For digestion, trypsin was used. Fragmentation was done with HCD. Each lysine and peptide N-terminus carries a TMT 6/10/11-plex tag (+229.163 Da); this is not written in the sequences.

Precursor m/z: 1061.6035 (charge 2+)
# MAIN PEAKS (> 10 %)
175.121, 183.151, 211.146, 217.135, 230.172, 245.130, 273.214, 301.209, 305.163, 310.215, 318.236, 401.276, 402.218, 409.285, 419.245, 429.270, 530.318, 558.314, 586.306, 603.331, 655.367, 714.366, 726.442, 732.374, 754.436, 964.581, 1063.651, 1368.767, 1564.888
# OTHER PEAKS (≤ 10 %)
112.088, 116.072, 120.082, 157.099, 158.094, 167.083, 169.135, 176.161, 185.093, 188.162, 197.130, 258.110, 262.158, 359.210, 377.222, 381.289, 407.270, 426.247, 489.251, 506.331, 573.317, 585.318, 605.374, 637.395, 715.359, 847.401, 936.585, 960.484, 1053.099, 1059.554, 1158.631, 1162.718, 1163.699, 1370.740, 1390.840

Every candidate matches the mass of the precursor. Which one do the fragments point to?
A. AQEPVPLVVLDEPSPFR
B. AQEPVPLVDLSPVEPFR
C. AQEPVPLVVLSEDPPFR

A fits best. Compare the matched b and y ions: 19 for A, 13 for B and 16 for C.

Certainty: 99%
Fragment assignments: y1 = 175.121, y3 = 419.245, y5 = 603.331, y6 = 732.374, y7 = 847.401, y8 = 960.484, y9 = 1059.554, y10 = 1158.631, y12 = 1368.767, y14 = 1564.888, b1 = 301.209, b2 = 429.270, b3 = 558.314, b4 = 655.367, b5 = 754.436, b7 = 964.581, b8 = 1063.651, b9 = 1162.718, b11 = 1390.840, y1-17 = 158.094, y2-17 = 305.163, y3-17 = 402.218, y4-17 = 489.251, y5-18 = 585.318, y5-17 = 586.306, y6-18 = 714.366, a1 = 273.214, a2 = 401.276, a3 = 530.318, a5 = 726.442, a7 = 936.585, prec-17(2+) = 1053.099, int(PS-28) = 157.099, int(PS-18) = 167.083, int(PV-28) = 169.135, int(PL-28) = 183.151, int(PS) = 185.093, int(PV) = 197.130, int(PL) = 211.146, int(PF-28) = 217.135, int(PF) = 245.130, int(QE) = 258.110, int(VPL) = 310.215, int(PVPL) = 407.270, int(VPLV) = 409.285, int(PLVVLD) = 637.395, Imm-R-17 = 112.088, Imm-F = 120.082, cleaved tag = 230.172